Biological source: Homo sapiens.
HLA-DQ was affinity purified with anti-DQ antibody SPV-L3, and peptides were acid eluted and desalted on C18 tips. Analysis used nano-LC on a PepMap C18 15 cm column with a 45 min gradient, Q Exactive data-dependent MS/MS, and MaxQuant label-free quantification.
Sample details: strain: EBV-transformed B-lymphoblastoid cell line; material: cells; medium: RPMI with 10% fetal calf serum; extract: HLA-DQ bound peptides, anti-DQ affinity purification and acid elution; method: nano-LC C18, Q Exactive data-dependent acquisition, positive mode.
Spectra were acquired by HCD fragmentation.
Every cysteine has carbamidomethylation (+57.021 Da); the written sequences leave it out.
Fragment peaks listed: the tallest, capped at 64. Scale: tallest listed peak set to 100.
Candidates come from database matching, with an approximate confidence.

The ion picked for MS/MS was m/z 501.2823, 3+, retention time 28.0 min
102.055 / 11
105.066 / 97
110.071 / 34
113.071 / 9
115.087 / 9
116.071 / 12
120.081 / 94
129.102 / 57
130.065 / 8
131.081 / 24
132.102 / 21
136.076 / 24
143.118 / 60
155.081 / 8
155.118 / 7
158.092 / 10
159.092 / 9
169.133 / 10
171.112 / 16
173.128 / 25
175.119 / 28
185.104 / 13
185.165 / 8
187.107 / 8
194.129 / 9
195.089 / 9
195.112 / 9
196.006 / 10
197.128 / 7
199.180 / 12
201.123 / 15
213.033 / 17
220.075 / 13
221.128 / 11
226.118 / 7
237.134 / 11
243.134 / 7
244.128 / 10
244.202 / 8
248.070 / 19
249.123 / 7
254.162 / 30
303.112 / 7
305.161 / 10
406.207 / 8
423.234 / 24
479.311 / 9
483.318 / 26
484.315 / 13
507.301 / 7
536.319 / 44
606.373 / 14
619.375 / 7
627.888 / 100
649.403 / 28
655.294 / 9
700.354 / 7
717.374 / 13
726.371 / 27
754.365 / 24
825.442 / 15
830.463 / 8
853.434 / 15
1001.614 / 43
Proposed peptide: SCPRPGVVLLTFR
ID confidence: 99%
Competing matches: -
Chemical formula: C67H112N20O17S
Monoisotopic mass: 1500.8235 Da
Matched intensity: 42%
Cleavages seen: 8 of 12
Organism: Homo sapiens
Order not shown by the fragments: S1-C2, P3-R4, P5-G6, T11-F12
Peaks accounted for: 120.08 is F immonium, 158.09 is y1-17, 175.12 is y1, 220.08 is a2, 248.07 is b2, 305.16 is y2-17, 406.21 is y3-17, 423.23 is y3, 507.30 is internal-PRPGV, 536.32 is y4, 606.37 is internal-PRPGVV, 619.38 is y11-17^2+, 627.89 is y11^2+, 649.40 is y5, 655.29 is b6, 726.37 is a7, 754.37 is b7, 825.44 is a8, 853.43 is b8, 1001.61 is y9